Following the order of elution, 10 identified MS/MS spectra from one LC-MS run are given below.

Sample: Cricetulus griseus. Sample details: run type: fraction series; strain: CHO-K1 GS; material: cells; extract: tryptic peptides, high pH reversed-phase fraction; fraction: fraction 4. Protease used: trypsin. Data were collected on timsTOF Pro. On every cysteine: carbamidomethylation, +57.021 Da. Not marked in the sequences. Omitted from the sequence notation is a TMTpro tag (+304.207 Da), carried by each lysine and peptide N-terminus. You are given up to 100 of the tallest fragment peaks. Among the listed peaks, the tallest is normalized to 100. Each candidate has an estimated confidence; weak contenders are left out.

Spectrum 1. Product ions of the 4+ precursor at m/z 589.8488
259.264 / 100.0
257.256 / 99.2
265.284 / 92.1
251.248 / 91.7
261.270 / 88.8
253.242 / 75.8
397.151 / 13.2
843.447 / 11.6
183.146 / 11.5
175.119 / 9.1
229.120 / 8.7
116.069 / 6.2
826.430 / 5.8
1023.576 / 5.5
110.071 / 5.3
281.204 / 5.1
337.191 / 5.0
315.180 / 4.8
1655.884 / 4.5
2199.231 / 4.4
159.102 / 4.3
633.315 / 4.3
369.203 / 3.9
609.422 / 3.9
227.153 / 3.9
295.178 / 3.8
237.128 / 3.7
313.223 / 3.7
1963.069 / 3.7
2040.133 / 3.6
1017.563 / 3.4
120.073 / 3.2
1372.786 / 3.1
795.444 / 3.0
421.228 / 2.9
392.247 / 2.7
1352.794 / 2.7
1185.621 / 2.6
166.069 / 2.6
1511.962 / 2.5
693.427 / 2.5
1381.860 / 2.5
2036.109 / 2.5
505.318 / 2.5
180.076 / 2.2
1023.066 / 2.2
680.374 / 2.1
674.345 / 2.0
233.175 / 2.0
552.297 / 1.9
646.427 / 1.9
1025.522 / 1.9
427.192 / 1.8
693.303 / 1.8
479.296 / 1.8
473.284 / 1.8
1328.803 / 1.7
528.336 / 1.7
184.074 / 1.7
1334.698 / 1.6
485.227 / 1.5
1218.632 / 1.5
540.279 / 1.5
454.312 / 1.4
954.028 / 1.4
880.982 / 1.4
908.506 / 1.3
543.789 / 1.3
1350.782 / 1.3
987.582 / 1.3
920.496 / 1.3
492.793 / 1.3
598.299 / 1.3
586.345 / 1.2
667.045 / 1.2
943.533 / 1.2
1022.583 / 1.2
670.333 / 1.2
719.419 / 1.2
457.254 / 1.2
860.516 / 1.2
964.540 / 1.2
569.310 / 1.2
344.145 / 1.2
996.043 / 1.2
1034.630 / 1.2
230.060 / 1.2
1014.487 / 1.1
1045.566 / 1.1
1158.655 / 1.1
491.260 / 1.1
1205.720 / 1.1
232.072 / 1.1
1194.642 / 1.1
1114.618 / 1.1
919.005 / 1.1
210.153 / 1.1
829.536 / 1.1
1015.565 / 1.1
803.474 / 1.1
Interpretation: SCKPKPICNLAR
Certainty: fairly high, 90%
Backbone bonds with an ion: 6 of 11 | Residues the ladder does not order: C2-K3, P4-K5, P6-I7, N9-A11
Peak annotations: 175.119 = y(1), 473.284 = y(4), 633.315 = y(5), 843.447 = y(7), 392.247 = b(1), 492.793 = b(3)(2+), 505.318 = b(5)(3+), 826.430 = y(7)-17

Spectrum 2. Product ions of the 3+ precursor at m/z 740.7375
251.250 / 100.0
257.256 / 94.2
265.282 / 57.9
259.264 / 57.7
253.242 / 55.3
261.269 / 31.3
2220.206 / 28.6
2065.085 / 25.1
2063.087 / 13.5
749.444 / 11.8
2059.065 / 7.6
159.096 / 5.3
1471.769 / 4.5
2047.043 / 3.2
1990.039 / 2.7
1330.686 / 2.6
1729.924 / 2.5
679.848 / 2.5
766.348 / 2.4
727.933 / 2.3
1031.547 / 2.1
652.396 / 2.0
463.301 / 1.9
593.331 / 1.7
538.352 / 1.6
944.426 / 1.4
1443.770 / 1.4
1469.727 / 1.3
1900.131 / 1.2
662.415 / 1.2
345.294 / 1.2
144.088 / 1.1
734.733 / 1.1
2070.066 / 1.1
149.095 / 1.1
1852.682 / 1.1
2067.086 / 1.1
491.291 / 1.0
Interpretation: WCDCKLPNSK
Certainty: fairly high, 90%
Backbone bonds with an ion: 6 of 9 | Residues the ladder does not order: C2-D3, C4-K5, S9-K10
Peak annotations: 538.352 = y(2), 652.396 = y(3), 749.444 = y(4), 727.933 = y(7)(2+), 1729.924 = y(9), 491.291 = b(1), 766.348 = b(3), 679.848 = b(5)(2+), 1471.769 = b(6), 463.301 = a(1), 1443.770 = a(6), 734.733 = prec-18(3+), 2220.206 = prec

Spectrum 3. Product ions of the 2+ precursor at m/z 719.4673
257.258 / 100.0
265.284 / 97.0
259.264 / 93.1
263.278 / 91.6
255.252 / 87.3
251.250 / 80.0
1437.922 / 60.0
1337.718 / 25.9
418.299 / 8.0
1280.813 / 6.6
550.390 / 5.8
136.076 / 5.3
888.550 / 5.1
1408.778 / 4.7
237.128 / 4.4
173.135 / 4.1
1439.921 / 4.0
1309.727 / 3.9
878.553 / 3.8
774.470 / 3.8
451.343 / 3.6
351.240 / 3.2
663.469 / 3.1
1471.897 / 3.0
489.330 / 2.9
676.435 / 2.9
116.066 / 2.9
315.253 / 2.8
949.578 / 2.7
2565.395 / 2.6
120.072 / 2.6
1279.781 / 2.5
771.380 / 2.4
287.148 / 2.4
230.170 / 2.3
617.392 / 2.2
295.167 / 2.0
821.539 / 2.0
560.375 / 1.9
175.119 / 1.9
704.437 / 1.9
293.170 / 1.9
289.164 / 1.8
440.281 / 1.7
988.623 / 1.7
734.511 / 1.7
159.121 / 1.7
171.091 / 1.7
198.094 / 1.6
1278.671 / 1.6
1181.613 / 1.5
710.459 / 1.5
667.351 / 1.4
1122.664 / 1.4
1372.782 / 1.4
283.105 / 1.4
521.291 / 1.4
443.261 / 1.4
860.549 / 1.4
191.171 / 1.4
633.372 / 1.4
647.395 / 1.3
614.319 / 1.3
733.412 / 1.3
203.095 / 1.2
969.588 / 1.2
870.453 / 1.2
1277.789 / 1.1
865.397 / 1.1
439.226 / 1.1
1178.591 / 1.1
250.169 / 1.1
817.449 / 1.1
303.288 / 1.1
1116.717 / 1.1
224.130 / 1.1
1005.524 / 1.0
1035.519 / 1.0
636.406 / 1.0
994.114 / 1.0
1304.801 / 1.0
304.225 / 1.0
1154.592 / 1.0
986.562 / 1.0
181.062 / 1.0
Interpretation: LAAGSAIVK
Certainty: fairly high, 90%
Backbone bonds with an ion: 7 of 8 | Residues the ladder does not order: V8-K9
Peak annotations: 550.390 = y(2), 663.469 = y(3), 734.511 = y(4), 821.539 = y(5), 878.553 = y(6), 418.299 = b(1), 489.330 = b(2), 560.375 = b(3), 617.392 = b(4), 704.437 = b(5), 888.550 = b(7), 860.549 = y(6)-18, 969.588 = b(8)-18, 676.435 = a(5), 710.459 = prec-18(2+), 1437.922 = prec

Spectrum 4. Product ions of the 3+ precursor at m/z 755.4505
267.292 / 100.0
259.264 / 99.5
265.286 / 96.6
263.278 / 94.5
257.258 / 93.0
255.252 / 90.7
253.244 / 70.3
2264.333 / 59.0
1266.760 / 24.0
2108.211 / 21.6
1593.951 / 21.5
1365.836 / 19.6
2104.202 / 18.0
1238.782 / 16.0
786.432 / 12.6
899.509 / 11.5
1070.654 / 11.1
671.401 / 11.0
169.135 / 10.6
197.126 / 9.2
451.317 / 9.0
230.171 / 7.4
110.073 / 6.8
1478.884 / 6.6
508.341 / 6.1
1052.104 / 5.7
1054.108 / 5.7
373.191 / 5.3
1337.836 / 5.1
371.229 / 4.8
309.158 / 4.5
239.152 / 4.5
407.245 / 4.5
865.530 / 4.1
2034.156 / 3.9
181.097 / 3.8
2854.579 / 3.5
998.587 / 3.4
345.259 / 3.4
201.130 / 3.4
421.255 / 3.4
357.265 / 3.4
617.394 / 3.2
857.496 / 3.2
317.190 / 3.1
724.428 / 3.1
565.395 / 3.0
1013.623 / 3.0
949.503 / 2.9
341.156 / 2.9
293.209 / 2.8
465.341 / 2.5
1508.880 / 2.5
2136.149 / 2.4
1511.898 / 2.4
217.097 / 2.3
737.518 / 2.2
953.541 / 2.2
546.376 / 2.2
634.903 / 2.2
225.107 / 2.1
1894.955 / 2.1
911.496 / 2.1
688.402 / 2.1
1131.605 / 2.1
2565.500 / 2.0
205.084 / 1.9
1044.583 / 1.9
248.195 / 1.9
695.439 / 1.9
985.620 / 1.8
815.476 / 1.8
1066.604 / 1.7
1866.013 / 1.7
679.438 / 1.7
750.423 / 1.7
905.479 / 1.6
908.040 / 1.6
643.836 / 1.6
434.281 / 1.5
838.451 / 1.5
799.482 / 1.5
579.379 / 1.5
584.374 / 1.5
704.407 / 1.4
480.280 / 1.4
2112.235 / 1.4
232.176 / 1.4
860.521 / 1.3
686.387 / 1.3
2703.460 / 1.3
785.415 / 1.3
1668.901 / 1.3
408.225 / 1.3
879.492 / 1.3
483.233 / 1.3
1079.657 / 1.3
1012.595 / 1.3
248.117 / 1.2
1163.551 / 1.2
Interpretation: KEFGPVVIDYGK
Certainty: fairly high, 90%
Backbone bonds with an ion: 9 of 11 | Residues the ladder does not order: E2-F3, P5-V6
Peak annotations: 451.317 = y(1), 508.341 = y(2), 671.401 = y(3), 786.432 = y(4), 899.509 = y(5), 998.587 = y(6), 737.518 = b(1), 1013.623 = b(3), 1070.654 = b(4), 1266.760 = b(6), 1365.836 = b(7), 1593.951 = b(9), 1079.657 = y(7)-18, 985.620 = a(3), 1238.782 = a(6), 1337.836 = a(7), 2264.333 = prec

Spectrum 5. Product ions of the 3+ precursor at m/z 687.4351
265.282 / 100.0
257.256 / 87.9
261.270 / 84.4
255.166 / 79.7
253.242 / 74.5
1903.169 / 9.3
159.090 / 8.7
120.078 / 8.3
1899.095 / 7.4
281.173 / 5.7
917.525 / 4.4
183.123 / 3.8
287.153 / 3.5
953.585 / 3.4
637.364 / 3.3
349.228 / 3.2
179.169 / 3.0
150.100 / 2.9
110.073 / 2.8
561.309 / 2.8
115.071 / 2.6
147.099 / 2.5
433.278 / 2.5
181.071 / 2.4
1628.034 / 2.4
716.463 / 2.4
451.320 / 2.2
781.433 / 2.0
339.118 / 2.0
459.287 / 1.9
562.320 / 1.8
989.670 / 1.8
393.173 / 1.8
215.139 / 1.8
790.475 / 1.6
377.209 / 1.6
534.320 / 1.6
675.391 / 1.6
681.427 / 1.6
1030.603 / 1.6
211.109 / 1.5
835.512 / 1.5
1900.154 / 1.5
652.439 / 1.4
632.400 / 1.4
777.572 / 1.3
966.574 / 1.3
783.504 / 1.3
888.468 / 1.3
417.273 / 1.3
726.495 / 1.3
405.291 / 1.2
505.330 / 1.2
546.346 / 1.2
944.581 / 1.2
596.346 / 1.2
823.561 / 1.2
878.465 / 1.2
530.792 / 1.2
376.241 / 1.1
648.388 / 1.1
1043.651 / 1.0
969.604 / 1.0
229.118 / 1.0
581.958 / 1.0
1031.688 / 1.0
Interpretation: QELLELFKK
Certainty: fairly high, 90%
Backbone bonds with an ion: 6 of 8 | Residues the ladder does not order: L4-E5, F7-K8
Peak annotations: 451.320 = y(1), 1628.034 = y(8), 433.278 = b(1), 562.320 = b(2), 675.391 = b(3), 917.525 = b(5), 1030.603 = b(6), 534.320 = a(2), 681.427 = prec-18(3+), 120.078 = imm(F)

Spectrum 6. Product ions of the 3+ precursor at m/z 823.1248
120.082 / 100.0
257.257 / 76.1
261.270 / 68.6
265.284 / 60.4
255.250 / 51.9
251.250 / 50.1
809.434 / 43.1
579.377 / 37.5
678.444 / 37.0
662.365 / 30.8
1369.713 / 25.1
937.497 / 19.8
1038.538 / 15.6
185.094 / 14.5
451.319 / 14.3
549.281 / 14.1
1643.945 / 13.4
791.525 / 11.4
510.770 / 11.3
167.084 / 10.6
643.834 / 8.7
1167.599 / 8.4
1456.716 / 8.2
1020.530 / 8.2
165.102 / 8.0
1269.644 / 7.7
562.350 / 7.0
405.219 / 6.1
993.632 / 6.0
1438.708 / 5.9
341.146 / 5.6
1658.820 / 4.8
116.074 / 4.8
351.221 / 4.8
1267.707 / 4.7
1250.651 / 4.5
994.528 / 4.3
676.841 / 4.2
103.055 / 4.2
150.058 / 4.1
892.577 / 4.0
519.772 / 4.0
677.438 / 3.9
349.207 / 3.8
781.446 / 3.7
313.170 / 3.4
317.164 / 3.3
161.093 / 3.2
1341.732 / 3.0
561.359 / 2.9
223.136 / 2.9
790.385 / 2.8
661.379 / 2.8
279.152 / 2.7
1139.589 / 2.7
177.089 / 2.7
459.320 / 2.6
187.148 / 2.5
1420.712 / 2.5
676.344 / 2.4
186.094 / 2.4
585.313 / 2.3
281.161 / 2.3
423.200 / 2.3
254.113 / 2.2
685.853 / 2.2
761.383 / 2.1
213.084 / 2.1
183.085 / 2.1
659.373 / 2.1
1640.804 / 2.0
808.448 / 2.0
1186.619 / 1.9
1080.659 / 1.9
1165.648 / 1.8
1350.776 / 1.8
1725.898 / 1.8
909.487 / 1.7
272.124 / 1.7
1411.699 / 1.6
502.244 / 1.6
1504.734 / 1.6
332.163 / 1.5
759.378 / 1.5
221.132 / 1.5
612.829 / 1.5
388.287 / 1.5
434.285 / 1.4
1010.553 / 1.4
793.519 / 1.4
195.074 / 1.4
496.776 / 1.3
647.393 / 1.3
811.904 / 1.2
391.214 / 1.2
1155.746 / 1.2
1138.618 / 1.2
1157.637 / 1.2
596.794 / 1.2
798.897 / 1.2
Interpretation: EDLFQTFTTSTTLVQK
Certainty: high, 99%
Backbone bonds with an ion: 12 of 15 | Residues the ladder does not order: E1-D2, F7-T9
Peak annotations: 451.319 = y(1), 579.377 = y(2), 678.444 = y(3), 791.525 = y(4), 892.577 = y(5), 993.632 = y(6), 1080.659 = y(7), 549.281 = b(2), 662.365 = b(3), 809.434 = b(4), 937.497 = b(5), 1038.538 = b(6), 562.350 = y(2)-17, 1020.530 = b(6)-18, 1167.599 = b(7)-18, 1456.716 = b(10)-18, 1658.820 = b(12)-18, 120.082 = imm(F)

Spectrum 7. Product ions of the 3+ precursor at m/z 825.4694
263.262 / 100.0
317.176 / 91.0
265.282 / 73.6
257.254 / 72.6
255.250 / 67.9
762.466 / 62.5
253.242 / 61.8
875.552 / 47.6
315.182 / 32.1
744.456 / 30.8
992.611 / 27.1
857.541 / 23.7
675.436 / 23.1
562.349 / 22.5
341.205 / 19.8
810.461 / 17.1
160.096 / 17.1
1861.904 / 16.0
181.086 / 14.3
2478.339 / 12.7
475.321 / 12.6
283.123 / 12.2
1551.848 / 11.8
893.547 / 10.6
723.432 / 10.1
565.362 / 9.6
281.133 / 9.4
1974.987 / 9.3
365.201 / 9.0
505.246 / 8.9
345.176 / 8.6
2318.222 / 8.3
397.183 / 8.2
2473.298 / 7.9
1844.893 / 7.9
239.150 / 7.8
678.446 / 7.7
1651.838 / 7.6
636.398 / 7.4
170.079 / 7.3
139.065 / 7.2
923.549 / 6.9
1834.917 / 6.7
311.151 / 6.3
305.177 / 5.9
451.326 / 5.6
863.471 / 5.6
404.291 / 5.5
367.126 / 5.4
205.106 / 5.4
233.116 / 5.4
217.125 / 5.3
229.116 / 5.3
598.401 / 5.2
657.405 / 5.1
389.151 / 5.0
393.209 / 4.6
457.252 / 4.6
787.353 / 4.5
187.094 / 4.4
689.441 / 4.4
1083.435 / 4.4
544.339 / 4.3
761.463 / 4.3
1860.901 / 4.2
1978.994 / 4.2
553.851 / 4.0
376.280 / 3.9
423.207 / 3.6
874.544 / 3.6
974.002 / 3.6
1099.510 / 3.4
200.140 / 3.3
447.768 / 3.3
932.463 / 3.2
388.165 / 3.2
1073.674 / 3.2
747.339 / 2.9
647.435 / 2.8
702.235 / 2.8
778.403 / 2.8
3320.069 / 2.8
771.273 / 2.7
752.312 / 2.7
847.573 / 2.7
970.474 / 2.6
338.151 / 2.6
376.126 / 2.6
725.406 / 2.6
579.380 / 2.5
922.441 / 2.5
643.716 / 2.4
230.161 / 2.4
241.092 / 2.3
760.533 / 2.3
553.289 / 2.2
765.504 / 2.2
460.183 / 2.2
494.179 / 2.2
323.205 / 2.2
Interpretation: FLISQVLCSQALSSGQK
Certainty: fairly high, 90%
Backbone bonds with an ion: 10 of 16 | Residues the ladder does not order: F1-L2, S4-Q5, L7-A11
Peak annotations: 451.326 = y(1), 579.380 = y(2), 636.398 = y(3), 723.432 = y(4), 810.461 = y(5), 923.549 = y(6), 565.362 = b(2), 678.446 = b(3), 893.547 = b(5), 992.611 = b(6), 1551.848 = b(11), 562.349 = y(2)-17

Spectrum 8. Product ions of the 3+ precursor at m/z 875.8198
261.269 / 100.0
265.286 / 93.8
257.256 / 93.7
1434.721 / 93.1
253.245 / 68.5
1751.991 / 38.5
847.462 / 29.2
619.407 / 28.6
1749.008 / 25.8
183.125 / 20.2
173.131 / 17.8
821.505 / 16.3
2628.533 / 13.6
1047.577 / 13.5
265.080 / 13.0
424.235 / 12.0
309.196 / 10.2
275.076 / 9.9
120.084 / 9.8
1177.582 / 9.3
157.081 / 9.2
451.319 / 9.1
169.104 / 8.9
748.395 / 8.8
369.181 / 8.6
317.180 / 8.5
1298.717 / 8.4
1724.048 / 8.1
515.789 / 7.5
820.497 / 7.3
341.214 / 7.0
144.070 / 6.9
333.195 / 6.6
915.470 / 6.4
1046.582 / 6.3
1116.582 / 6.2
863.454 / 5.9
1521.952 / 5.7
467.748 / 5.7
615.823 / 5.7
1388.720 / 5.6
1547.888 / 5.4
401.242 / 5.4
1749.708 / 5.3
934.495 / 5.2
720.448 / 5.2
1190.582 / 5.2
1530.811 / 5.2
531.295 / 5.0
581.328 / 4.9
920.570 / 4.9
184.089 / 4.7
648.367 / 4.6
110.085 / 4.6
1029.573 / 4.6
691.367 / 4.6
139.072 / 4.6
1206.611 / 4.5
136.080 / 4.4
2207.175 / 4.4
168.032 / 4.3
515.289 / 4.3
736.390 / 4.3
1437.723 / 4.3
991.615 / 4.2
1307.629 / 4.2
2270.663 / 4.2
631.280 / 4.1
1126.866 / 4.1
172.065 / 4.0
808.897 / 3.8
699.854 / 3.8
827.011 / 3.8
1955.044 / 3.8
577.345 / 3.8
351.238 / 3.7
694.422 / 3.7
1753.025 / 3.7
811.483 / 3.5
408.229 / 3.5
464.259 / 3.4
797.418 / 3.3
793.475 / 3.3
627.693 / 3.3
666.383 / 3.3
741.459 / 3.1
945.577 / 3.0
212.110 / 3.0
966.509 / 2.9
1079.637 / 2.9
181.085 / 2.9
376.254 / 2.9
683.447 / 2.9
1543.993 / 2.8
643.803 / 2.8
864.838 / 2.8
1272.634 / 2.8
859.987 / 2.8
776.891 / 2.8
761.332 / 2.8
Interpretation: ANNSGVSLCNLISAVTTPAK
Certainty: high, 99%
Backbone bonds with an ion: 13 of 19 | Protein's organism: Cricetulus griseus | Residues the ladder does not order: N2-S4, C9-L11, I12-S13, P18-A19
Peak annotations: 451.319 = y(1), 619.407 = y(3), 720.448 = y(4), 821.505 = y(5), 920.570 = y(6), 991.615 = y(7), 376.254 = b(1), 691.367 = b(4), 748.395 = b(5), 847.462 = b(6), 934.495 = b(7), 1047.577 = b(8), 1434.721 = b(11), 1116.582 = y(19)-18(2+), 1029.573 = b(8)-18, 1190.582 = b(9)-17, 1530.811 = b(12)-17

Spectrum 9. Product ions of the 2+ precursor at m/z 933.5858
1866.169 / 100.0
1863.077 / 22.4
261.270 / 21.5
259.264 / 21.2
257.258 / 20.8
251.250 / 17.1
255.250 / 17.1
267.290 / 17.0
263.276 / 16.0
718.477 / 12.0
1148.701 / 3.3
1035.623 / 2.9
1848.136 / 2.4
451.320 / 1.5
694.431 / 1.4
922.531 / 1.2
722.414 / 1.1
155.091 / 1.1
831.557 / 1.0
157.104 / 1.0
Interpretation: NFGVSLLLPGLK
Certainty: fairly high, 90%
Backbone bonds with an ion: 5 of 11 | Protein's organism: Cricetulus griseus | Residues the ladder does not order: N1-V4, S5-L6, P9-L11
Peak annotations: 451.320 = y(1), 718.477 = y(4), 831.557 = y(5), 722.414 = b(4), 922.531 = b(6), 1035.623 = b(7), 1148.701 = b(8), 1866.169 = prec

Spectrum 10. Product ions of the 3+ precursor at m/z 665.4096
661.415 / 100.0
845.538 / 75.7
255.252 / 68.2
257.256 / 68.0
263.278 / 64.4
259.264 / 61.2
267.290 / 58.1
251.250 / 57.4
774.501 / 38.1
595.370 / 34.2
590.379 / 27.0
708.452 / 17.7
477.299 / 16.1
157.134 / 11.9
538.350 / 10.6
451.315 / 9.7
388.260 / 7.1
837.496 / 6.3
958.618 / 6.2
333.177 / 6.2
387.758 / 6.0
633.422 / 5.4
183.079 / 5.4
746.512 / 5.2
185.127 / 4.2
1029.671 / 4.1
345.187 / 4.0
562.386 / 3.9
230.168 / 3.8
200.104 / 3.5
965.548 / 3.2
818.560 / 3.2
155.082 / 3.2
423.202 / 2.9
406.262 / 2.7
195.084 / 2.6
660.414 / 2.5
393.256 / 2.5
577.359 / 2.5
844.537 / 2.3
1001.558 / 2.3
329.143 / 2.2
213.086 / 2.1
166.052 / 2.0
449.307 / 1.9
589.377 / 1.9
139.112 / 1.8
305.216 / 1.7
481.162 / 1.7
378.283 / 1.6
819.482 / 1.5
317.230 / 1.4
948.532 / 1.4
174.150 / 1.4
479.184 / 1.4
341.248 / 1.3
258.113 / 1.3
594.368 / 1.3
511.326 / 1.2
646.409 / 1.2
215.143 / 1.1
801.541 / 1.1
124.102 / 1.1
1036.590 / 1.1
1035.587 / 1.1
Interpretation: TALALAIAQELGSK
Certainty: high, 99%
Backbone bonds with an ion: 13 of 13 | Protein's organism: Cricetulus griseus | Residues the ladder does not order: none
Peak annotations: 451.315 = y(1), 538.350 = y(2), 595.370 = y(3), 708.452 = y(4), 837.496 = y(5), 965.548 = y(6), 1036.590 = y(7), 406.262 = b(1), 477.299 = b(2), 590.379 = b(3), 661.415 = b(4), 774.501 = b(5), 845.538 = b(6), 958.618 = b(7), 1029.671 = b(8), 577.359 = y(3)-18, 819.482 = y(5)-18, 948.532 = y(6)-17, 449.307 = a(2), 562.386 = a(3), 633.422 = a(4), 157.134 = int AL-28, 185.127 = int AL, 200.104 = int AQ, 329.143 = int AQE